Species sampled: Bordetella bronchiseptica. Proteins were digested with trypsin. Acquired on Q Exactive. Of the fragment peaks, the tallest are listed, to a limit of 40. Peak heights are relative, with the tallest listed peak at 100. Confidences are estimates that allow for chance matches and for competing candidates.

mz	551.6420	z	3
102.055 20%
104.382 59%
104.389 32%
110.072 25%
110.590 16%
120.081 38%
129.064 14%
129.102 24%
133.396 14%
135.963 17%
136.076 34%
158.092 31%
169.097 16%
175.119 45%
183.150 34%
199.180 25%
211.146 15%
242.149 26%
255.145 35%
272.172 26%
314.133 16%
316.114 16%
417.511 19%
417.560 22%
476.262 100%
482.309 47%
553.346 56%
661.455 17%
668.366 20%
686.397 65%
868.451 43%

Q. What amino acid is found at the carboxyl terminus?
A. The residue is arginine (R).

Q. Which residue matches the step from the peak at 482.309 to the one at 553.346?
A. The interval measures 71.037 and matches alanine (A), residue mass 71.037.

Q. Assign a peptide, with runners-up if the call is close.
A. HGPALPIVAEDAPLPR (99%)

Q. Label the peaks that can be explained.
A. 102.055 [immonium E] | 110.072 [immonium H] | 158.092 [y1-17] | 169.097 [int PA] | 175.119 [y1] | 183.150 [int LP-28] | 211.146 [int LP] | 255.145 [y2-17] | 272.172 [y2] | 316.114 [int AED] | 476.262 [b5] | 482.309 [y4] | 553.346 [y5] | 668.366 [y6] | 686.397 [b7] | 868.451 [y8]

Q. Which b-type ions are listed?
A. b5 and b7.

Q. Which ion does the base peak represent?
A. m/z 476.262 = b5; the first 5 residues (HGPAL), charge 1+.